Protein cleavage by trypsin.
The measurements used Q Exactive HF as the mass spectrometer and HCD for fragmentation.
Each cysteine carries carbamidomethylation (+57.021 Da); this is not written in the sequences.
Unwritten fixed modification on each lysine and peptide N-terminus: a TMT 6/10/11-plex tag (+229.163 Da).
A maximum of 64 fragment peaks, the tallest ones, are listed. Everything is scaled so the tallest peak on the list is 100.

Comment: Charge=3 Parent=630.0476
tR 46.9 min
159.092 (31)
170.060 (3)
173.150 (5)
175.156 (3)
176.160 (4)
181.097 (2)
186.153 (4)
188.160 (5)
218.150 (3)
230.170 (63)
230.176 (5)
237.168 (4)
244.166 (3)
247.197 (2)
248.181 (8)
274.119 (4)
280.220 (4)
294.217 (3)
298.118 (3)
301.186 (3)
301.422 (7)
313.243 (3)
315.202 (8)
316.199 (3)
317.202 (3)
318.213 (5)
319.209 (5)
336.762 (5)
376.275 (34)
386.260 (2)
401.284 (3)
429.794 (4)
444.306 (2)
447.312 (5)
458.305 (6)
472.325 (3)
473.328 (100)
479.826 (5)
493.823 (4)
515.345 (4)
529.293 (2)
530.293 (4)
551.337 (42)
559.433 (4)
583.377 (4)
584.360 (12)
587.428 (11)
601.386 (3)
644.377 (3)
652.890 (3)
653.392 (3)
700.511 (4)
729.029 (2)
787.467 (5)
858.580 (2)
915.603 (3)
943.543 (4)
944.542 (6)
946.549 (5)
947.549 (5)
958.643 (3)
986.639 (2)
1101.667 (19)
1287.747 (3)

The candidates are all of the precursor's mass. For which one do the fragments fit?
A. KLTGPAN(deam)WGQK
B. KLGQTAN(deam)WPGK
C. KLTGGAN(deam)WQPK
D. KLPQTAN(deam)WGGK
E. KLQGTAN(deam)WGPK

C; KLTGGAN(deam)WQPK.

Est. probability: 99%
Peak identities:
mz,ion
159.092,imm W
230.170,whole tag
237.168,y2++
294.217,b1++
376.275,y1+
401.284,b3++
429.794,b4++
458.305,b5++
473.328,y2+
493.823,b6++
551.337,b7++
559.433,a1+
583.377,y3-H2O+
584.360,y3-NH3+
587.428,b1+
601.386,y3+
644.377,b8++
700.511,b2+
787.467,y4+
858.580,b4+
915.603,b5+
958.643,a6+
986.639,b6+
1101.667,b7+
1287.747,b8+